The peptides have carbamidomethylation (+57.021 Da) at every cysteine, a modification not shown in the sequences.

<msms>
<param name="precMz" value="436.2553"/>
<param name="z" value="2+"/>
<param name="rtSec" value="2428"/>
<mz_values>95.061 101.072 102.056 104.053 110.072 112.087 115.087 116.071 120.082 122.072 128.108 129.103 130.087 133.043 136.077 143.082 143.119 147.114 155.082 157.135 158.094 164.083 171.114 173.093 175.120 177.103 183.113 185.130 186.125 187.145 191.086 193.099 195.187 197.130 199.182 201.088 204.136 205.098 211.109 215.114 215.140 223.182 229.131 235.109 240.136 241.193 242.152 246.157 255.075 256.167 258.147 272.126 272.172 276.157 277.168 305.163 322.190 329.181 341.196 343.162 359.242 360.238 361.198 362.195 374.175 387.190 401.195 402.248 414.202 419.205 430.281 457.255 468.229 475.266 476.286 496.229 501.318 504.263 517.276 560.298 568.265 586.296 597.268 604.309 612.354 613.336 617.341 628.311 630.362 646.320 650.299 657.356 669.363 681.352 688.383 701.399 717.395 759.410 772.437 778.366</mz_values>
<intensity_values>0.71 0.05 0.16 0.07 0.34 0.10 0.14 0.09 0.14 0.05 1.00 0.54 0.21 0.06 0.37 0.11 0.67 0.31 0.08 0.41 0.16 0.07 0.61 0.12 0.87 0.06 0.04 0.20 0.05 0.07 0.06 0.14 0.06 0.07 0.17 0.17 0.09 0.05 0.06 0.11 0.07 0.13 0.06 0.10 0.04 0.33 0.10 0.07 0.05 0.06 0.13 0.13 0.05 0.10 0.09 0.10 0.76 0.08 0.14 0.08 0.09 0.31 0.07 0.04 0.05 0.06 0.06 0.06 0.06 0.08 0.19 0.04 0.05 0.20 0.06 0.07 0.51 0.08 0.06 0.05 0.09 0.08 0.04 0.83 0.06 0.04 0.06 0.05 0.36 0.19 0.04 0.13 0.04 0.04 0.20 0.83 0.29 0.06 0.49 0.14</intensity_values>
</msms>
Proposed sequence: VAAEAALAR
How sure: firm
Close rivals: -
Mods: none
Elemental formula: C37H66N12O12
Monoisotopic mass: 870.4923 Da
Error: +4.3 ppm
Explained intensity: 32%
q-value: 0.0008
Protein: UBX domain-containing protein (A0A8R2CA10)
Residues: 56-64
Precursor neutral mass: 870.496 Da
Interpreted peaks: y1 (175.120); y7 (701.399); a2 (143.119); b2 (171.114); y5 (501.318); y8 (772.437); y6 (630.362); y4 (430.281); y1-NH3 (158.094); imm(E) (102.056); int. AAE (272.126); imm(R-NH3) (112.087); b3 (242.152); y3 (359.242); int. AAEA (343.162); y2 (246.157); int. AAL (256.167); y2-NH3 (229.131); y6-H2O (612.354); y6-NH3 (613.336)

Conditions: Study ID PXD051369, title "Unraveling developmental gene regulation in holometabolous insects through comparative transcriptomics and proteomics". Organism: Bombyx mori. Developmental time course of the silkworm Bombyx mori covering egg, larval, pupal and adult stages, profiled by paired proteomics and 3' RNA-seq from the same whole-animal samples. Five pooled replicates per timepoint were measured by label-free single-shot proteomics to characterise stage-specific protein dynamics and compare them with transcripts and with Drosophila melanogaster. Sample details: material: whole animal; time: egg, freshly laid (white); stage: egg. The digestion used trypsin. Instrument: Orbitrap Exploris 480, HCD.